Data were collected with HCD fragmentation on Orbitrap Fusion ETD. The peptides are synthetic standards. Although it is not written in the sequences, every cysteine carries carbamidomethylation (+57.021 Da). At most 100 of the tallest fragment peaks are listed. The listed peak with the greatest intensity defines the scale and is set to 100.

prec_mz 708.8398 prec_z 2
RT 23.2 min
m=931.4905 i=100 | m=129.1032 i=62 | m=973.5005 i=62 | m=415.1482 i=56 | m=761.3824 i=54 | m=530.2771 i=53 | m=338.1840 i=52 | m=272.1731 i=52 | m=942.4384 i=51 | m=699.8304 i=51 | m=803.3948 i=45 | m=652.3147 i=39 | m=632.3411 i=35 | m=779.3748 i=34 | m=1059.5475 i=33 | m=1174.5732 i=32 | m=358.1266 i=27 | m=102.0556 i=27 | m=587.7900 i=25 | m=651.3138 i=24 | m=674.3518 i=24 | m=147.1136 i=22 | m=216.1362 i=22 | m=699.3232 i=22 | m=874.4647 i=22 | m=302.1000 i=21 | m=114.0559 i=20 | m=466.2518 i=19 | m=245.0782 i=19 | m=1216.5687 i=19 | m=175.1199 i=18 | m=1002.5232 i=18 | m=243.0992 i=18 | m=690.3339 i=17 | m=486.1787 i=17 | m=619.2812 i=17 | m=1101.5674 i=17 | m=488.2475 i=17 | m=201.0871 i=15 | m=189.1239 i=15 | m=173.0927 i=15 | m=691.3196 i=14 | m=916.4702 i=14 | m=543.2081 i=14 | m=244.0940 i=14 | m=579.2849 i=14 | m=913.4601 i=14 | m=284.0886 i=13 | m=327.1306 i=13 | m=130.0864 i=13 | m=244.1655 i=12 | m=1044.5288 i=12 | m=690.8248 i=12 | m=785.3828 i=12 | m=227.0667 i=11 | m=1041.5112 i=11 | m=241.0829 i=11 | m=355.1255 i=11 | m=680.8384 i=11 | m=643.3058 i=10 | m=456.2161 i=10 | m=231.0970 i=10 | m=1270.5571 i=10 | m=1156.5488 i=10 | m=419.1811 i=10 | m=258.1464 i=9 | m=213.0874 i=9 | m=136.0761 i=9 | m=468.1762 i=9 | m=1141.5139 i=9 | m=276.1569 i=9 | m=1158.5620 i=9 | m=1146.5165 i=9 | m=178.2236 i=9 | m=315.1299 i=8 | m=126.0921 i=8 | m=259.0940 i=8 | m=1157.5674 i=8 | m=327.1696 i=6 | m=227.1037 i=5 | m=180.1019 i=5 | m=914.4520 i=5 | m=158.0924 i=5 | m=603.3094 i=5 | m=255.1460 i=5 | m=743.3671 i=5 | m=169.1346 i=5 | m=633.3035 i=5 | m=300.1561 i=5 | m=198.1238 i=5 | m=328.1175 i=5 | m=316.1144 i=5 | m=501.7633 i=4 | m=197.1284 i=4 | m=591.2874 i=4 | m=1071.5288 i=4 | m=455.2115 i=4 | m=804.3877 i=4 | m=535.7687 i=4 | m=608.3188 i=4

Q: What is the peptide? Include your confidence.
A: [Acetyl]-AEDGAGLEAREEK
Confidence in the match: 90%
Close rivals: none close

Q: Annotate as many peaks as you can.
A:
E immonium 102.06
b1 114.06
y1-H2O 129.10
y1-NH3 130.09
y1 147.11
internal EA-CO 173.09
internal EA 201.09
internal ED-H2O 227.07
internal EE-CO 231.10
internal EE-H2O 241.08
b2 243.10
internal DGA 244.09
internal ED 245.08
y2-H2O 258.15
internal EE 259.09
y2 276.16
internal EDG-H2O 284.09
internal GLE 300.16
internal EDG 302.10
b3 358.13
b4 415.15
y8++ 466.25
b5-H2O 468.18
b5 486.18
y9++ 501.76
y10++ 530.28
b6 543.21
y11-NH3++ 579.28
y11++ 587.79
y5 632.34
y12-H2O++ 643.31
y12++ 652.31
precursor-H2O++ 699.83
y6-H2O 743.37
y6 761.38
y7 874.46
y8-NH3 914.45
y8 931.49
y9 1002.52
y10 1059.55
b11 1141.51
y11-H2O 1156.55
y11-H2O iso1 1157.57
y11-H2O iso2 1158.56
y11 1174.57
b12 1270.56

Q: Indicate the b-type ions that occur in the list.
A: b1, b2, b3, b4, b5, b6, b11 and b12.

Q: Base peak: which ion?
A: The peak at m/z 931.4905 comes from y8, that is, the last 8 residues (GLEAREEK), charge 1+.